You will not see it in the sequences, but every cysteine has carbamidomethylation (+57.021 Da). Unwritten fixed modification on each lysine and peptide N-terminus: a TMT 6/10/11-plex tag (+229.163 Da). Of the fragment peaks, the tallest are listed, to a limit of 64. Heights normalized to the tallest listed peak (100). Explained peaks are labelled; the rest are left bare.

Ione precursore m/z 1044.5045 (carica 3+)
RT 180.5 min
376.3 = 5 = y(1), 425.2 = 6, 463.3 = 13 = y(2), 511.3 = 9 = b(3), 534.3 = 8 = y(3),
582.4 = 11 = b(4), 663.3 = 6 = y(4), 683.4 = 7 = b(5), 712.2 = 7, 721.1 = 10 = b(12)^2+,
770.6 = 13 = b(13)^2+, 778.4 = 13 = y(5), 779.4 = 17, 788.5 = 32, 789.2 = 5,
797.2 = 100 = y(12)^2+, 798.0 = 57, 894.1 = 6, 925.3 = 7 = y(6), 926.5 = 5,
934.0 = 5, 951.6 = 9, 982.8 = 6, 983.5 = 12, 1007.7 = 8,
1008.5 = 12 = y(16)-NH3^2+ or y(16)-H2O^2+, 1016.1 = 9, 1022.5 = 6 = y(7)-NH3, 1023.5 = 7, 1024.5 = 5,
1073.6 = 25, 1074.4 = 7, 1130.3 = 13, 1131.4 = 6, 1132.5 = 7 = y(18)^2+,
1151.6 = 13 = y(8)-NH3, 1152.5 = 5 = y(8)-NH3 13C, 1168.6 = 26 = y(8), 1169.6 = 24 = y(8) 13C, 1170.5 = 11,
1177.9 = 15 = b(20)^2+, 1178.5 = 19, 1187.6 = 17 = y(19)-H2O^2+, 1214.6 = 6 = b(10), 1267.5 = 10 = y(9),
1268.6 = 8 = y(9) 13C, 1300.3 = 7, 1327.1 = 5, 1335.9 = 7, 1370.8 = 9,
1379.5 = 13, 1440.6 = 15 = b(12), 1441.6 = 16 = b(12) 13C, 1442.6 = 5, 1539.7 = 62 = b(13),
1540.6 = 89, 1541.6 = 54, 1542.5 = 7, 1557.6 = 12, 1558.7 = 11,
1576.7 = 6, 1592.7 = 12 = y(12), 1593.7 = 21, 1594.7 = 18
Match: APLATGEDDDD[Dehydrated]EVPDLVENFDEASK
Estimated confidence: uncertain
Could also be: APLATGEDDDDE[Dehydrated]VPDLVENFDEASK (outside chance); APLATGEDDD[Dehydrated]DEVPDLVENFDEASK (outside chance); APLATGEDD[Dehydrated]DDEVPDLVENFDEASK (outside chance)
Measured neutral mass: 3130.492 Da

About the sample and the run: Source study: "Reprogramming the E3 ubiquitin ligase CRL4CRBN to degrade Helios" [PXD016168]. The sample under study is from Homo sapiens. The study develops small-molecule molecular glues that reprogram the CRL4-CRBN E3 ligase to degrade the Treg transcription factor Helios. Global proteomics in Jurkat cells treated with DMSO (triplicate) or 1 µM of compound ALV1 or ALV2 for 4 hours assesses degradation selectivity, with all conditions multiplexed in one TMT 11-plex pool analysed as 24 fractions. The sample: run type: fraction series; strain: Jurkat; material: cells; health: T-cell acute lymphoblastic leukemia cell line; time: 4 hours; tmt channels: vehicle (DMSO) x3, ALV1 1 µM, ALV2 1 µM; fraction: 2. The protein sample was treated with trypsin for digestion. The fragmentation method was CID, and the measurements were made on Orbitrap Fusion Lumos. Expect fragment mass errors of up to 0.5 m/z.